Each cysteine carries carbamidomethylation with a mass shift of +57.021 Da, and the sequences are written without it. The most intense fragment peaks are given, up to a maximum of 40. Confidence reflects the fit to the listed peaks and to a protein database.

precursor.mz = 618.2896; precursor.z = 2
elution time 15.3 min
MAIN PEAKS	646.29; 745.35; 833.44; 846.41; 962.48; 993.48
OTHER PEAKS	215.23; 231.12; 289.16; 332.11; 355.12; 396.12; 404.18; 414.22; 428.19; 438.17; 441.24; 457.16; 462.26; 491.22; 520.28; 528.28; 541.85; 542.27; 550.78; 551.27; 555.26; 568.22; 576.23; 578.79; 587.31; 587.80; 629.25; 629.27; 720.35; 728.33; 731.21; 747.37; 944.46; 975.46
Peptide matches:
  NQFTVNQDNR: 99%
Elemental formula: C50H78N18O19 | Calculated monoisotopic mass: 1234.5691 Da | Precursor error: -3.6 ppm | Explained intensity: 50% | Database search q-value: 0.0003
Marked peaks: 289.16 is y(2), 404.18 is y(3), 491.22 is b(4), 629.27 is y(5)-NH3, 646.29 is y(5), 728.33 is y(6)-NH3, 745.35 is y(6), 846.41 is y(7), 975.46 is y(8)-H2O, 993.48 is y(8)

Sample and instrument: The protease here was trypsin. Tandem mass spectra were obtained on timsTOF Pro.